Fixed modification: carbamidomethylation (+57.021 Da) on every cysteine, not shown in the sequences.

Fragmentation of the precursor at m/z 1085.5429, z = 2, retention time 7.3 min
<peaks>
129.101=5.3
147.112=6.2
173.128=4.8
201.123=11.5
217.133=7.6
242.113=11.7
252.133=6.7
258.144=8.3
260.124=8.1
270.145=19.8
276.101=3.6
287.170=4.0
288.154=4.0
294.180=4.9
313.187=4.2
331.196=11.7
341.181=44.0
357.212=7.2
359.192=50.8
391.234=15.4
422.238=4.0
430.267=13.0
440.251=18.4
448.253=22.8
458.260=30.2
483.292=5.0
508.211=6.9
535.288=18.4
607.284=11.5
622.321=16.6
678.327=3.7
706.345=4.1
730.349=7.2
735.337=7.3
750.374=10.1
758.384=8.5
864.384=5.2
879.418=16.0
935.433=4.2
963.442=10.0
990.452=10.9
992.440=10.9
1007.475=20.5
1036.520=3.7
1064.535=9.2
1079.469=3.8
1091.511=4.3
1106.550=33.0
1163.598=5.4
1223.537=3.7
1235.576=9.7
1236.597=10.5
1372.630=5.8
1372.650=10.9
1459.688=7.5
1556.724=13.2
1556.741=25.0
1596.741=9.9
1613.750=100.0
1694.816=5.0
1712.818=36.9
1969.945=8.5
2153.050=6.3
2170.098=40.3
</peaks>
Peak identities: 129.101 is y1-18 | 147.112 is y1 | 173.128 is a2 | 201.123 is b2 | 242.113 is internal GPS | 258.144 is internal SAV | 260.124 is internal TSA | 270.145 is b3-18 | 288.154 is b3 | 294.180 is y2 | 331.196 is a4 | 341.181 is b4-18 | 357.212 is internal SAVV | 359.192 is b4 | 391.234 is y3 | 430.267 is a5 | 440.251 is b5-18 | 448.253 is y4 | 458.260 is b5 | 535.288 is y5 | 622.321 is y6 | 730.349 is y13^2+ | 750.374 is y7 | 879.418 is y8 | 990.452 is y9-17 | 1007.475 is y9 | 1064.535 is b11 | 1106.550 is y10 | 1163.598 is b12 | 1235.576 is y11 | 1372.650 is y12 | 1459.688 is y13 | 1556.741 is y14 | 1596.741 is y15-17 | 1613.750 is y15 | 1694.816 is y16-18 | 1712.818 is y16 | 1969.945 is y19
Candidate sequences: {"VTSAVVGPSHEVQEQSSGPFK": 0.99}
Mods: none; Formula: C94H148N26O33; Precursor mass error: +0.5 ppm; Explained intensity: 77%; Backbone bonds with an ion: 19 of 20

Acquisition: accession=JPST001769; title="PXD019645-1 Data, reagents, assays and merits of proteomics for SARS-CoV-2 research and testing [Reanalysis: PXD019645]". Cell line proteomes, likely fractionated for deep coverage and in part stable isotope labelled; LC-MS/MS on Orbitrap Fusion Lumos; reprocessed with MaxQuant. The protease here was trypsin. Mass spectrometer used: Orbitrap Fusion Lumos.